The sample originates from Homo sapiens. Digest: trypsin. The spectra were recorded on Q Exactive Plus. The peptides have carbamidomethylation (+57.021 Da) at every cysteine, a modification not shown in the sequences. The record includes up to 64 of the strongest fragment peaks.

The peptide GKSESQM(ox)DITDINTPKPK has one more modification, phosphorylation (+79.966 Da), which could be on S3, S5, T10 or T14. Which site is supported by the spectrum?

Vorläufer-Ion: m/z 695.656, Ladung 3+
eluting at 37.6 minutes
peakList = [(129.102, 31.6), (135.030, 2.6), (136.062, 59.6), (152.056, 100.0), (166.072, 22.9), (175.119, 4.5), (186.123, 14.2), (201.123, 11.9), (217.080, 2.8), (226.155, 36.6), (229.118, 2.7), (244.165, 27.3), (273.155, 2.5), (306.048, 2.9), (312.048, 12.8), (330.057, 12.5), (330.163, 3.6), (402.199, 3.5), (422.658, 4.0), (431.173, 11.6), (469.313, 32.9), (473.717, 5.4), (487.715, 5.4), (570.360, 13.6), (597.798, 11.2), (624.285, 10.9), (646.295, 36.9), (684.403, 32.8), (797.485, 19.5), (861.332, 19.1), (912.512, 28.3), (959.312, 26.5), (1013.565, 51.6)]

The ion evidence from b_3 at 273.155 and b_4 at 402.199 matches a modified S5 and not a modification on S3. Ion evidence (b_8 at 959.312 and y_9 at 1013.565) fits S5, not T10. y_6 at 684.403, y_8 at 912.512 and y_9 at 1013.565: consistent with S5, not with T14. It is on S5, making the peptide GKSES(ph)QM(ox)DITDINTPKPK.

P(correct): 98%
Peak annotations: {"y_2": 244.165, "y_4": 469.313, "y_5": 570.360, "y_6": 684.403, "y_7": 797.485, "y_8": 912.512, "y_9": 1013.565, "b_2": 186.123, "b_3": 273.155, "b_4": 402.199, "b_8": 959.312, "y_1-H2O": 129.102, "y_2-H2O": 226.155, "b_8-H3PO4": 861.332, "b_8-H3PO4²⁺": 431.173, "b_9-H3PO4²⁺": 487.715, "int DI-CO": 201.123, "int SE": 217.080, "int DI": 229.118, "int DIT": 330.163}